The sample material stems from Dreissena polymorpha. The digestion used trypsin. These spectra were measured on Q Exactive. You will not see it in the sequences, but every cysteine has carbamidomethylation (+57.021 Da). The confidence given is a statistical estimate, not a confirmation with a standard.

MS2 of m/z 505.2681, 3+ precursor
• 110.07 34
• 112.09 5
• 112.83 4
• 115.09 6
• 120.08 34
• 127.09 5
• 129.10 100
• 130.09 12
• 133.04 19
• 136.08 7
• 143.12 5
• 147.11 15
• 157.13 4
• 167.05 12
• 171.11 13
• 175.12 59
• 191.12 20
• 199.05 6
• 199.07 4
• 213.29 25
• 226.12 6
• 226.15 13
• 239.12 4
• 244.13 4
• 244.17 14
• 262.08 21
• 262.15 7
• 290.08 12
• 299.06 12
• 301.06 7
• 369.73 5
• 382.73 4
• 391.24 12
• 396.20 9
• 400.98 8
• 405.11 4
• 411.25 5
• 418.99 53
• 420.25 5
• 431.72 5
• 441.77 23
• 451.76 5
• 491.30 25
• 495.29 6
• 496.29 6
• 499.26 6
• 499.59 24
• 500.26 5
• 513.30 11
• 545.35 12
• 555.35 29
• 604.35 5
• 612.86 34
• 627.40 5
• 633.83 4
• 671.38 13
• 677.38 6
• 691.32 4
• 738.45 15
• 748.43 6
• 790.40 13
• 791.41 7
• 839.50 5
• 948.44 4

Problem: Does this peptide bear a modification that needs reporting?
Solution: Nope.

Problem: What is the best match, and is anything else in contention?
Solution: CEDKVTHVTIRR
Probability: 99%
Other contenders: nothing close

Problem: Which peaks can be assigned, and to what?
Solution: 110.07 = imm H | 112.09 = imm R-17 | 133.04 = a1 | 175.12 = y1 | 262.08 = a2 | 290.08 = b2 | 382.73 = y6-17(2+) | 391.24 = y6(2+) | 405.11 = b3 | 441.77 = y7(2+) | 491.30 = y8(2+) | 499.26 = prec-18(3+) | 499.59 = prec-17(3+) | 545.35 = y4 | 555.35 = y9(2+) | 604.35 = y10-17(2+) | 612.86 = y10(2+) | 627.40 = y5-17 | 677.38 = y11(2+)

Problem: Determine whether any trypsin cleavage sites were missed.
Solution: Cleavage was missed after K4 and R11, for a total of 2.